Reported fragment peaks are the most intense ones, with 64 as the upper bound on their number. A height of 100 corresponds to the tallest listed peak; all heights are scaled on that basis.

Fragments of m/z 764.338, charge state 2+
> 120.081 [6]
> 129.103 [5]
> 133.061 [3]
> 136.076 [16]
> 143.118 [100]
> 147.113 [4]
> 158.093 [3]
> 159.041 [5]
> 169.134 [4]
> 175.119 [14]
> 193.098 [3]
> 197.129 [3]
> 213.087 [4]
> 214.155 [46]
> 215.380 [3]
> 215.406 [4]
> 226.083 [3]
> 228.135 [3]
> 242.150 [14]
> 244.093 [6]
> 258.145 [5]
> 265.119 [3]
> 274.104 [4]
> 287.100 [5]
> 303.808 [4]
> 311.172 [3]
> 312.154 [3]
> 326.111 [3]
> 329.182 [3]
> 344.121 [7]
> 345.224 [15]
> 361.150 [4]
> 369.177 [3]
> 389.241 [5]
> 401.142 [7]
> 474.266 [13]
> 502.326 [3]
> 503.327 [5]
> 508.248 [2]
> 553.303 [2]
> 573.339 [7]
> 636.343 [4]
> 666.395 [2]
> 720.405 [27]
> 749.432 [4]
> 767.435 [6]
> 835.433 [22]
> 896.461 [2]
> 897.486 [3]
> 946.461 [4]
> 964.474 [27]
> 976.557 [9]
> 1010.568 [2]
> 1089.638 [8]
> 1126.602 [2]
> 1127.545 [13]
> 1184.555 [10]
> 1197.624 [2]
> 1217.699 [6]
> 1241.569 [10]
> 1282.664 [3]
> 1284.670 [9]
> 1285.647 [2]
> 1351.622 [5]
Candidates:
1) [Carbamyl]-DQGGYEDFVEGLR (90%)
Molecular formula: C65H94N18O25
Explained intensity: 41%
Bond coverage: 11 of 12
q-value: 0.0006
Protein's organism: Mus musculus
Precursor neutral mass: 1526.661 Da
Annotation:
immonium F: 120.08
immonium Y: 136.08
y1-NH3: 158.09
b1: 159.04
y1: 175.12
b2: 287.10
b3-H2O: 326.11
b3: 344.12
y3: 345.22
b4: 401.14
y4: 474.27
y5: 573.34
y6: 720.41
y7: 835.43
y8-H2O: 946.46
y8: 964.47
y9: 1127.55
y10: 1184.56
y11: 1241.57
y12-H2O: 1351.62

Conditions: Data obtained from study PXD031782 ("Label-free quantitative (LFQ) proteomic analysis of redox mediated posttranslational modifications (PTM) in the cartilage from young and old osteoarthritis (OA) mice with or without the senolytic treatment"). The sample was taken from Mus musculus. Recorded for this sample: strain: C57BL/6; material: knee joint cartilage; health: osteoarthritis (anterior cruciate ligament transection). The protease used was trypsin. Which instrument? Q Exactive HF.